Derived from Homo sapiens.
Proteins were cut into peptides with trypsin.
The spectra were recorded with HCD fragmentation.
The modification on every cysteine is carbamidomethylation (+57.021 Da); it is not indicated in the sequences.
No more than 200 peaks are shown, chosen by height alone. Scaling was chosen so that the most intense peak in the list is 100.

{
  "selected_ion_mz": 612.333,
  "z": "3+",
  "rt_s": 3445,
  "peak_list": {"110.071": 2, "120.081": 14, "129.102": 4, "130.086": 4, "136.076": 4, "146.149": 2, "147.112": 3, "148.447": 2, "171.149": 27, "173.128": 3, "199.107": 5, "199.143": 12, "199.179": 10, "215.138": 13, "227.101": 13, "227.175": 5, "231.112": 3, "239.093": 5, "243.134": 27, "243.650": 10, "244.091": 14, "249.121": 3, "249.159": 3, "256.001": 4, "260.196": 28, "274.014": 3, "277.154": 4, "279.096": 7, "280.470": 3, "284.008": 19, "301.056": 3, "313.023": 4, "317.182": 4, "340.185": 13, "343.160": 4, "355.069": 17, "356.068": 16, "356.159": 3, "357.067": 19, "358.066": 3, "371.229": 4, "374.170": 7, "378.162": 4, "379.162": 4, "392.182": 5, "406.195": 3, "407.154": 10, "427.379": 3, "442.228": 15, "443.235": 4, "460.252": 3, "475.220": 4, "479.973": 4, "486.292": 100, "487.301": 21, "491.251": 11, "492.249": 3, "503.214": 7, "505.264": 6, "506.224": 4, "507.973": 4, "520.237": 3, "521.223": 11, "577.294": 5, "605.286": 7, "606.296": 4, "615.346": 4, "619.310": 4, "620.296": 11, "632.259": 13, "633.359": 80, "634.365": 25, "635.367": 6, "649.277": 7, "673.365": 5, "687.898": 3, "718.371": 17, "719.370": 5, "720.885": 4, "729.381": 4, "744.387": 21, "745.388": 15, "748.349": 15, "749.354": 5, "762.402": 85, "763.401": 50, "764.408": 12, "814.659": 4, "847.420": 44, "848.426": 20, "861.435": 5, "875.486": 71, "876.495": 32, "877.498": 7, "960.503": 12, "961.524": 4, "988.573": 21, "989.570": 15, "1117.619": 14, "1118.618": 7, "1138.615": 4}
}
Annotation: 147.112 (y1); 260.196 (y2); 486.292 (y4); 243.650 (y4++); 633.359 (y5); 317.182 (y5++); 762.402 (y6); 875.486 (y7); 988.573 (y8); 1117.619 (y9); 199.143 (b2); 442.228 (b4); 605.286 (b5); 718.371 (b6); 847.420 (b7); 960.503 (b8); 129.102 (y1-H2O); 130.086 (y1-NH3); 371.229 (y3-H2O); 615.346 (y5-H2O); 744.387 (y6-H2O); 171.149 (a2); 577.294 (a5); 199.107 (int PE-CO); 199.179 (int IL-CO); 215.138 (int LE-CO); 227.101 (int PE); 227.175 (int IL); 243.134 (int LE); 244.091 (int QD); 249.159 (int YL-CO); 277.154 (int YL); 279.096 (int DY); 340.185 (int PEL); 343.160 (int VQD); 356.159 (int EFP-H2O); 374.170 (int EFP); 392.182 (int DYL); 406.195 (int YLE); 407.154 (int QDY); 503.214 (int EFPE); 506.224 (int VQDY); 520.237 (int QDYL); 521.223 (int DYLE); 120.081 (imm F); 136.076 (imm Y); 443.235 (b4 isotope); 634.365 (y5 isotope); 635.367 (y5 2nd isotope); 719.370 (b6 isotope); 745.388 (y6-H2O isotope); 763.401 (y6 isotope); 764.408 (y6 2nd isotope); 848.426 (b7 isotope); 876.495 (y7 isotope); 877.498 (y7 2nd isotope); 989.570 (y8 isotope); 1118.618 (y9 isotope)
Peptide: VVQDYLEILEFPELK - 99%
Formula: C87H135N17O26
Cleavages seen: 11 of 14
Precursor neutral mass: 1833.977 Da